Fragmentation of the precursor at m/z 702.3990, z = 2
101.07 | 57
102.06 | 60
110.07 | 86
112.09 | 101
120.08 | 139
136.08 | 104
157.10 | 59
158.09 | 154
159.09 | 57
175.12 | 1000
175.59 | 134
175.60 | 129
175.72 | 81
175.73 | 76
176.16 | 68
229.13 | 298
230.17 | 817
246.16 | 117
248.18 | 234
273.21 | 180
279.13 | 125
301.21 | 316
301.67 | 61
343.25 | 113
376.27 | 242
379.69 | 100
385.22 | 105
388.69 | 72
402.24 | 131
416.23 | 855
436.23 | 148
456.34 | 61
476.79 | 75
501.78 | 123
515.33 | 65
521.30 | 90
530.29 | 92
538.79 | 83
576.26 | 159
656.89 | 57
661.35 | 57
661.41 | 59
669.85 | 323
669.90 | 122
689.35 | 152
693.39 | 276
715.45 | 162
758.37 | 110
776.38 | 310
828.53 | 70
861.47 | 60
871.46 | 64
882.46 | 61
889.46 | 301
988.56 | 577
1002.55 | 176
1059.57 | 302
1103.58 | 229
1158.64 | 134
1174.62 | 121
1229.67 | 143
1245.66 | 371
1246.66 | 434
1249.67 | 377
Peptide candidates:
- [TMT6plex]-ADC[Carbamidomethyl]LSILGVAR (confidence 0.99)
Mods: a TMT 6/10/11-plex tag on the N-terminus and carbamidomethylation on C3 | Calculated monoisotopic mass: 1402.7805 Da | Share of listed intensity explained: 62% | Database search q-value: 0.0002 | Species: Oceanidesulfovibrio marinus | Measured neutral mass: 1402.783 Da
Annotated peaks: immonium R-NH3 112.09 | int. GV 157.10 | y1-NH3 158.09 | y1 175.12 | y2-NH3 229.13 | intact tag 230.17 | y2 246.16 | a1 273.21 | b1 301.21 | y4-NH3 385.22 | y4 402.24 | b2 416.23 | y5 515.33 | b3 576.26 | a4 661.35 | b4 689.35 | parent-H2O^2 693.39 | y7 715.45 | b5-H2O 758.37 | b5 776.38 | y8 828.53 | a6 861.47 | b6-H2O 871.46 | b6 889.46 | y9 988.56 | b7 1002.55 | b8 1059.57 | y10 1103.58 | b9 1158.64 | b10 1229.67

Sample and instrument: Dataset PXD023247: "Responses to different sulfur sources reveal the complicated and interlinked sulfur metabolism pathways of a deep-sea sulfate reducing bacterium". Organism(s): Oceanidesulfovibrio marinus. The sample: run type: fraction series; strain: CS1; material: cells. Peptides were generated by digestion with trypsin. Mass spectrometer: Q Exactive Plus. Fragmentation method: HCD.